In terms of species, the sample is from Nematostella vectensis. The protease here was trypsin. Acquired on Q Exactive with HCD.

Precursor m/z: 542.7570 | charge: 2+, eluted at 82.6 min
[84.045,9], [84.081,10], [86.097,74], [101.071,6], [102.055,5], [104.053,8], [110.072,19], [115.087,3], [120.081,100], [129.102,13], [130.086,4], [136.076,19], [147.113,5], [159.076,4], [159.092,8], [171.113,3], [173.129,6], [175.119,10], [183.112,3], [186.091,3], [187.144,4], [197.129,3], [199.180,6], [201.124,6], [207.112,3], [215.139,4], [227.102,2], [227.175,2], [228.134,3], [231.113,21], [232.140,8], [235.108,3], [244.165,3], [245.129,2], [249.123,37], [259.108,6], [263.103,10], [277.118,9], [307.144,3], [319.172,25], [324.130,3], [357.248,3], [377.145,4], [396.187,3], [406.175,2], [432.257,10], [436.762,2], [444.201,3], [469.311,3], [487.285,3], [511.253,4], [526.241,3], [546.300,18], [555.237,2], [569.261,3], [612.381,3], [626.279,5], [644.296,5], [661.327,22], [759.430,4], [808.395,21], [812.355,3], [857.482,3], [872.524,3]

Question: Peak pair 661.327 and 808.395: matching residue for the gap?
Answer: The two peaks differ by 147.068; this matches phenylalanine (F), residue mass 147.068.

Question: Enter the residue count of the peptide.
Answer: 9 amino acid residues.

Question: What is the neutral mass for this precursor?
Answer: By the relation M = (m/z − 1.00728) × 2, M is 1083.499 Da.

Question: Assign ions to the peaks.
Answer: immonium F (120.081), immonium L/I (86.097), a2 (249.123), y3 (319.172), y6 (661.327), y7 (808.395), y5 (546.300), y4 (432.257), y1 (175.119), internal FD (263.103), b2 (277.118), immonium E-H2O (84.045), y2 (232.140), internal LS (201.124), b2-H2O (259.108), internal LS-CO (173.129), a1 (102.055), y6-NH3 (644.296), internal FDN (377.145), internal FD-CO (235.108), internal NL (228.134), internal LS-H2O (183.112), b3-H2O (406.175)

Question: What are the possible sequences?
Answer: EFFDNLSGR
Estimated confidence: 99%

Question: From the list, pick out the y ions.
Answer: y1, y2, y3, y4, y5, y6 and y7.

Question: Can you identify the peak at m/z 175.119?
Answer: Ion y1 is the peak at m/z 175.119: the last residue (R), charge 1+.

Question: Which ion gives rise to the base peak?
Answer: m/z 120.081 = immonium F; the immonium ion of phenylalanine.